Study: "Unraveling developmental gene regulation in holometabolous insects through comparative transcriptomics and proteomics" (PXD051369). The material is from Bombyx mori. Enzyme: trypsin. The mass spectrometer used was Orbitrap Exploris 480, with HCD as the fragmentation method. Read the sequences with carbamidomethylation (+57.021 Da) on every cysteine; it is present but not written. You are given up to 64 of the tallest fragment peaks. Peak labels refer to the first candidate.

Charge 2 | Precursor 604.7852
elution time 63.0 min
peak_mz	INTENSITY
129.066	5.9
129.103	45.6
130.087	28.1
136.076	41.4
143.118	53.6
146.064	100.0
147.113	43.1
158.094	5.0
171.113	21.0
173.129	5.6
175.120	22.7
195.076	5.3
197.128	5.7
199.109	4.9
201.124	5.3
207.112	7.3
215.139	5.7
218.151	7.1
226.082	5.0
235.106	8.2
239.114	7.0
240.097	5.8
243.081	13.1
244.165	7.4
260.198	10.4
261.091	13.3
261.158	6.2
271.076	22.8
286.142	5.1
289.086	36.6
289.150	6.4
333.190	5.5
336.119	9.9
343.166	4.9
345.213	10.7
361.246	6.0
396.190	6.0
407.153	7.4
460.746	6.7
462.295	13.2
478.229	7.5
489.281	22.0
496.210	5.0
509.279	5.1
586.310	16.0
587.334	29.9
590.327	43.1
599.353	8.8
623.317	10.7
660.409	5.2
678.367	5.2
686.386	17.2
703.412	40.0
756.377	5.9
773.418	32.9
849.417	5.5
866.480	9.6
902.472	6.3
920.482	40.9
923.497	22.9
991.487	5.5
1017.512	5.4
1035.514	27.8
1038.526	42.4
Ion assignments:
129.103,y(1)-H2O
130.087,y(1)-NH3
146.064,a(1)
147.113,y(1)
197.128,int. TL-H2O
207.112,int. FS-CO
215.139,int. TL
235.106,int. FS
239.114,int. HT
260.198,y(2)
261.091,a(2)
271.076,b(2)-H2O
289.086,b(2)
361.246,y(3)
460.746,y(8)(2+)
462.295,y(4)
599.353,y(5)
686.386,y(6)
773.418,y(7)
902.472,y(8)-H2O
920.482,y(8)
1017.512,y(9)-H2O
1035.514,y(9)
Best hit: [Acetyl]-MDFSSHTTLK
Probability: 75%
Not ruled out: none of these (prob. 25%)